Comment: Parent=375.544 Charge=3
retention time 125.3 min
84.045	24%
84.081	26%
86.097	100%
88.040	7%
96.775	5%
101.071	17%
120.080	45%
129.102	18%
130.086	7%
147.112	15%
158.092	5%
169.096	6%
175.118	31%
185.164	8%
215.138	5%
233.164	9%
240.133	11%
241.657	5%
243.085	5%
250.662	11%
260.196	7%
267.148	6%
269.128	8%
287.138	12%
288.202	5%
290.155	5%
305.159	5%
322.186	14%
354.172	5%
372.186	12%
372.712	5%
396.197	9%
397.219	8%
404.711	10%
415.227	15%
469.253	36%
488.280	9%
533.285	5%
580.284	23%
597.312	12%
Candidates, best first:
1. (cam)-AKASIQFFR - 55%
2. AK(cam)ASIQFFR - 20%
Localization is not certain.
Measured neutral mass: 1123.610 Da
Peaks accounted for for the leading candidate: imm. Q-NH3 at 84.045 | imm. K-NH3 at 84.081 | imm. L/I at 86.097 | a(1) at 101.071 | b(2)-H2O++ at 120.080 | y(1)-NH3 at 158.092 | y(1) at 175.118 | b(2)-NH3 at 240.133 | y(2)-NH3 at 305.159 | y(2) at 322.186 | b(4)-H2O at 397.219 | b(4) at 415.227 | y(3) at 469.253 | y(4)-NH3 at 580.284 | y(4) at 597.312

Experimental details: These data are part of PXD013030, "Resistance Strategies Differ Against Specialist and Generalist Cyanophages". Conditions of this sample: organism: Synechococcus; treatment: cyanophage infection. The proteins were cleaved with trypsin. The spectra come from Q Exactive, and fragmentation was by HCD.